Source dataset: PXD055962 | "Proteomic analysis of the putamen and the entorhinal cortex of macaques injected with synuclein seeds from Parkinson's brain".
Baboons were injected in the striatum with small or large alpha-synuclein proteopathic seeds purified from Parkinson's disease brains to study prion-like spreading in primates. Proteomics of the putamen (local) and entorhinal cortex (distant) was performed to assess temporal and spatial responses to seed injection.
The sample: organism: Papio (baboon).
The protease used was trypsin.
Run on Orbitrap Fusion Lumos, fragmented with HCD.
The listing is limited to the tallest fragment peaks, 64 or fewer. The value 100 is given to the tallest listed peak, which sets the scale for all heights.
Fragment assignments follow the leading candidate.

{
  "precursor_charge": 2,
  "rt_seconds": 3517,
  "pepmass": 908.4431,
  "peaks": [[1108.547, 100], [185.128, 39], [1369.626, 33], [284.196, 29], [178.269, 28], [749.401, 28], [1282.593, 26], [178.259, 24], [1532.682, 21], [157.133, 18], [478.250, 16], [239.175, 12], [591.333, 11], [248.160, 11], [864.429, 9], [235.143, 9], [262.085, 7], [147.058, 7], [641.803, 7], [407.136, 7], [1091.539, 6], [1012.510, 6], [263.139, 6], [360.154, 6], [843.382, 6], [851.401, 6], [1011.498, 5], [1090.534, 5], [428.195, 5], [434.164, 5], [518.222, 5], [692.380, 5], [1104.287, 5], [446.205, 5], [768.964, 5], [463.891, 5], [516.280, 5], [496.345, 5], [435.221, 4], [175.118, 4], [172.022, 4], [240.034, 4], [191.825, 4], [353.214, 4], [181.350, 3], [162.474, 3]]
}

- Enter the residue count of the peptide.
  16 residues.

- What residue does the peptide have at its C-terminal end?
  K, lysine.

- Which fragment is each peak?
  248.160 y2+ +TK; 478.250 y4+ +TE; 591.333 y5+ +I; 692.380 y6+ +T; 749.401 y7+ +G; 864.429 y8+ +D; 1011.498 y9+ +F; 1108.547 y10+ +P; 1282.593 y11+ +C(pam); 641.803 y11++; 1369.626 y12+ +S; 1532.682 y13+ +Y; 185.128 b2+ +IA; 284.196 b3+ +V; 1090.534 y10-H2O+; 843.382 y15-NH3++; 516.280 b5-H2O+; 157.133 a2+; 235.143 int(VY-CO); 262.085 int(SC(pam)); 263.139 int(VY); 360.154 int(PFD); 518.222 int(PFDGT); 1012.510 y9+ isotope; 1091.539 y10-H2O+ isotope

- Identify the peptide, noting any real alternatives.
  IAVYSC(pam)PFDGTITETK
How sure: 90%
Alternatives: none found